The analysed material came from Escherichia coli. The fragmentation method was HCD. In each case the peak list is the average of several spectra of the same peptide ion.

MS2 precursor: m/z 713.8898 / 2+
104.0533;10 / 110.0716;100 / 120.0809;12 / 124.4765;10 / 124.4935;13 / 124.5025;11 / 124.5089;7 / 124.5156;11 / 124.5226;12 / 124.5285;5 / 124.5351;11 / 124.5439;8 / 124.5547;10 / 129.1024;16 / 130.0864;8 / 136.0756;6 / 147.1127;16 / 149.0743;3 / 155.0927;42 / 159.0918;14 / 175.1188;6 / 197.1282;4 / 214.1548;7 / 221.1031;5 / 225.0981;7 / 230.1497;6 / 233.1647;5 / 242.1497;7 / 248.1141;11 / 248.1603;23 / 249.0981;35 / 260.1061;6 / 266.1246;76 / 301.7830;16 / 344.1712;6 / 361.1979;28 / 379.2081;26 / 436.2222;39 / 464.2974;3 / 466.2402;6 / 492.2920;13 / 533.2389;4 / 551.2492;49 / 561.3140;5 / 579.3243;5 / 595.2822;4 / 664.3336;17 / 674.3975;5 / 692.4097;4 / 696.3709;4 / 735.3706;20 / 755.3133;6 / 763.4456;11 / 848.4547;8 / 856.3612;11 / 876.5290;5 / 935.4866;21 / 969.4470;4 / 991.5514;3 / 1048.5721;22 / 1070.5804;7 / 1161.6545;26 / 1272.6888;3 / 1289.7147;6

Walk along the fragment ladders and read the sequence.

The uncharged mass of the precursor at m/z 713.8898 (2+) is 1425.765 Da.

The y-ion series, read from the C-terminus, with a start of 19.018 (water plus a proton):
y1 147.1127: +128.0949 = K
y2 248.1603: +101.0476 = T
y4 436.2222: +188.0619 = a gap that fits G + M, or S + T (order open)
y5 551.2492: +115.0270 = a gap consistent with D
y6 664.3336: +113.0844 = L/I
y7 735.3706: +71.0370 = A
y8 848.4547: +113.0841 = L/I
y9 935.4866: +87.0319 = S
y11 1161.6545: +226.1679 = a gap consistent with L/I + L/I
y12 1289.7147: +128.0602 = Q
From the last y ion up to MH+: 137.06 = H

The b series is read from the N-terminus and starts from a proton (1.007):
b2 266.1246: +265.1173 = a gap that fits H + Q (order open)
b3 379.2081: +113.0835 = L/I
b4 492.2920: +113.0839 = L/I
b5 579.3243: +87.0323 = S
b6 692.4097: +113.0854 = L/I
b7 763.4456: +71.0359 = A
b8 876.5290: +113.0834 = L/I
b9 991.5514: +115.0224 = a gap consistent with D
b10 1048.5721: +57.0207 = G
Final b -> MH+ less water: 360.19 = a gap that this step does not resolve

The complement of y 248.1603 lies 131.05 from b 1048.5721: M

Result: HQLLSLAL{115.0224}GMTK, incomplete where a mass is shown. Read L as L or I.

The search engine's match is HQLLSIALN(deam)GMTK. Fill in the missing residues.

N(deam) accounts for the 115.0224 gap (calc. 115.027).
Whole peptide: calculated 1425.765 Da, measured 1425.765.

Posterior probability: 99%
Annotated peaks:
- 104.0533: immonium M
- 110.0716: immonium H
- 129.1024: y1-H2O+
- 130.0864: y1-NH3+
- 147.1127: y1+
- 214.1548: int QL-CO
- 230.1497: y2-H2O+
- 242.1497: int QL
- 248.1141: b2-H2O+
- 248.1603: y2+
- 249.0981: b2-NH3+
- 266.1246: b2+
- 361.1979: b3-H2O+
- 379.2081: b3+
- 436.2222: y4+
- 464.2974: a4+
- 492.2920: b4+
- 533.2389: y5-H2O+
- 551.2492: y5+
- 561.3140: b5-H2O+
- 579.3243: b5+
- 664.3336: y6+
- 674.3975: b6-H2O+
- 692.4097: b6+
- 735.3706: y7+
- 763.4456: b7+
- 848.4547: y8+
- 876.5290: b8+
- 935.4866: y9+
- 991.5514: b9+
- 1048.5721: b10+
- 1161.6545: y11+
- 1272.6888: y12-NH3+
- 1289.7147: y12+